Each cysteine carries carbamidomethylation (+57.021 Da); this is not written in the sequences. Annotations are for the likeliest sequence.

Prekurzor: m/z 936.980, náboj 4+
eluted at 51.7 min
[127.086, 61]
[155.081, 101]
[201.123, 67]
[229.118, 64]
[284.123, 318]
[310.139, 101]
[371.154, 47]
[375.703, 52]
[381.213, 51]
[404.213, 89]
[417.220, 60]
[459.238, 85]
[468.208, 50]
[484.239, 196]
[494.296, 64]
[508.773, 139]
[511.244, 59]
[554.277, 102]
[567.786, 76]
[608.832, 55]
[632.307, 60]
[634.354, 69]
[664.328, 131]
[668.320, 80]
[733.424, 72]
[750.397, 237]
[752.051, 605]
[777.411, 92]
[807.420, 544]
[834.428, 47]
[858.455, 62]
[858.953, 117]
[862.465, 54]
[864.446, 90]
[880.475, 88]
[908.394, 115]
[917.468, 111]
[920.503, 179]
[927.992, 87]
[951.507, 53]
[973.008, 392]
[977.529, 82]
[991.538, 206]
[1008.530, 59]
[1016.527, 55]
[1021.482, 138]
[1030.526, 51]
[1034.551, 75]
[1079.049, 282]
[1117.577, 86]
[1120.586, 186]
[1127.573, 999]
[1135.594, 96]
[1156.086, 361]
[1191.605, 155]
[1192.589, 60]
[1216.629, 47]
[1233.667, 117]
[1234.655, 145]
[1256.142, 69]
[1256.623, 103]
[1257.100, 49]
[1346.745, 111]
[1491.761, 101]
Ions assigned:
y(3) 417.220
y(4) 554.277
y(6) 750.397
y(6)++ 375.703
y(7) 807.420
y(7)++ 404.213
y(8) 920.503
y(9) 991.538
y(10) 1120.586
y(11) 1233.667
y(12) 1346.745
y(18)++ 973.008
y(19)++ 1030.526
y(20)++ 1079.049
y(21)++ 1127.573
y(21)+++ 752.051
y(22)++ 1156.086
y(23)++ 1191.605
b(2) 201.123
b(5) 484.239
b(7) 668.320
b(9) 864.446
b(10) 977.529
b(11) 1034.551
b(12) 1135.594
b(13) 1234.655
b(16) 1491.761
y(11)-NH3 1216.629
y(16)-NH3++ 858.455
b(11)-H2O 1016.527
b(12)-H2O 1117.577
PG-CO internal 127.086
PG internal 155.081
VE internal 229.118
PGE internal 284.123
PPD internal 310.139
SPGE internal 371.154
PSPV internal 381.213
PGEPS internal 468.208
PSPVL internal 494.296
y(16)-NH3++ M+1 858.953
Suggested sequence: LSPGEPSPVLGTVEAGPPDPDESAVLLEAIGPVHQNR, 0.99
Modified residues: none; Molecular formula: C164H262N44O56; Share of listed intensity explained: 79%; Cleavages seen: 23 of 36; Neutral mass: 3743.891 Da; Residues whose order the peaks leave open: L1-S2, P3-E5, P6-S7, P8-V9, P20-V25, P32-V33, Q35-R37

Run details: Sample: Homo sapiens. The data were collected using HCD fragmentation.